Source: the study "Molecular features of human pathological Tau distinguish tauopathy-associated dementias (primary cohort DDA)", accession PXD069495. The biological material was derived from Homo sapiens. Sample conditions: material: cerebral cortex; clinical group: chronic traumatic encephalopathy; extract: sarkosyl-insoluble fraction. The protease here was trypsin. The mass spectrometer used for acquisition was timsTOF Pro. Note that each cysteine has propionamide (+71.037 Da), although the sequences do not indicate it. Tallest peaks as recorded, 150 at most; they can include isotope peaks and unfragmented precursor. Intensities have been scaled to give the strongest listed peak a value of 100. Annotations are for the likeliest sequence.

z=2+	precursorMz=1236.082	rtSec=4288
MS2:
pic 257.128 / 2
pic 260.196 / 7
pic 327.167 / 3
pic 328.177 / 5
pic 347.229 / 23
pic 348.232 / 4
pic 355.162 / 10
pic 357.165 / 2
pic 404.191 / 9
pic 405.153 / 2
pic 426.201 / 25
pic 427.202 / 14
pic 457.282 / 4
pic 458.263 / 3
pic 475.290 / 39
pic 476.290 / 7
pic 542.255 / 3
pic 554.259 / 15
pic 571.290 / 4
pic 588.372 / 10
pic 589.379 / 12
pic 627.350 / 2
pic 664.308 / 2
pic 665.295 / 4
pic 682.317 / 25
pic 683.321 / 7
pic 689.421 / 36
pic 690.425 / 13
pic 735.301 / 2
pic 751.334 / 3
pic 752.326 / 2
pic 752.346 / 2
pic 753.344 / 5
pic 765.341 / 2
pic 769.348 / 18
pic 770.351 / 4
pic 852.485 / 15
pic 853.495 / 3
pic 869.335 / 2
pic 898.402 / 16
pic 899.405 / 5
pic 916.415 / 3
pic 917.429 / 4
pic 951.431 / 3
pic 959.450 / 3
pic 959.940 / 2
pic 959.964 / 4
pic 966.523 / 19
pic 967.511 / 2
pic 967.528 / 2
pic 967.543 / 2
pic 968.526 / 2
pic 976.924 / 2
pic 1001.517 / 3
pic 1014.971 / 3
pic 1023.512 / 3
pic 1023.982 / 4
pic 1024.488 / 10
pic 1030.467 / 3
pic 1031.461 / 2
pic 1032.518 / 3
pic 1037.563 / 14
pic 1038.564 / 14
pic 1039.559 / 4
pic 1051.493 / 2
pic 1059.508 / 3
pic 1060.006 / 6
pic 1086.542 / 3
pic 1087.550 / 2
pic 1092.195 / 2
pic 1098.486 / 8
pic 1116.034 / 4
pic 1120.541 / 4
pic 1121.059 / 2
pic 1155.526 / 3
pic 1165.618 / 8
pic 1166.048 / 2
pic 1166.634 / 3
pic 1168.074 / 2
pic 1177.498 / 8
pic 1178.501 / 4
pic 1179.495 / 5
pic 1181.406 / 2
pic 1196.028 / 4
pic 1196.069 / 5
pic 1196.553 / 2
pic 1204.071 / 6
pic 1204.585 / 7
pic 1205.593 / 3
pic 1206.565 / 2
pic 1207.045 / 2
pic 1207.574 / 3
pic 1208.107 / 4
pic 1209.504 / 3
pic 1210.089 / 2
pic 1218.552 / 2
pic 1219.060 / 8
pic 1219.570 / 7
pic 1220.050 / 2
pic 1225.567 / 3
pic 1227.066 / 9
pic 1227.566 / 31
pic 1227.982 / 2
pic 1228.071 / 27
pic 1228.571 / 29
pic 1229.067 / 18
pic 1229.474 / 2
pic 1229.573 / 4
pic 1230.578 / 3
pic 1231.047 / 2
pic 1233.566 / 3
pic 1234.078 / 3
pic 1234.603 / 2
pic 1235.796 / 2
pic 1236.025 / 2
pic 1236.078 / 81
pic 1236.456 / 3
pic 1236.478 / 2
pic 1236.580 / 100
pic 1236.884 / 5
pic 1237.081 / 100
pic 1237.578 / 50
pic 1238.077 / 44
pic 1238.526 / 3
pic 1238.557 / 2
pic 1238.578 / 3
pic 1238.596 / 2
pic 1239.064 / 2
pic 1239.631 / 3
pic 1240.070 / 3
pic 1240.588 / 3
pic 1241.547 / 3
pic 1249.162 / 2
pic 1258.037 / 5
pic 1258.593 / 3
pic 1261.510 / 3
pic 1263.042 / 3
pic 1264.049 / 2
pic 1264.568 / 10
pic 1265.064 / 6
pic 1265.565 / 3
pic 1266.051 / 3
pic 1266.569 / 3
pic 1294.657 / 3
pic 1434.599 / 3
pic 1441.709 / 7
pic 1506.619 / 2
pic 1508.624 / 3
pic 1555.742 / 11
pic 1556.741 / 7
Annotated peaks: 260.196 y2, 347.229 y3, 475.290 y4, 588.372 y5, 689.421 y6, 852.485 y7, 966.523 y8, 1037.563 y9, 1165.618 y10, 1294.657 y11, 542.255 b5, 1177.498 b10, 1434.599 b12, 457.282 y4-H2O, 458.263 y4-NH3, 1227.066 precursor-H2O^2, 1227.566 precursor-NH3^2, 1236.078 precursor^2, 348.232 y3 iso1, 476.290 y4 iso1, 690.425 y6 iso1, 853.495 y7 iso1, 967.528 y8 iso1, 968.526 y8 iso2, 1038.564 y9 iso1, 1039.559 y9 iso2, 1178.501 b10 iso1, 1179.495 b10 iso2, 1228.071 precursor-NH3^2 iso1, 1228.571 precursor-NH3^2 iso2, 1229.067 precursor-NH3^2 iso3, 1236.580 precursor^2 iso1, 1237.081 precursor^2 iso2, 1237.578 precursor^2 iso3
Proposed peptide: DNLAQQS(fo)FNMEQANYTIQSLK - tentative; alternatively (fo)-DNLAQQSFNMEQANYTIQSLK - doubtful
Localization is not certain.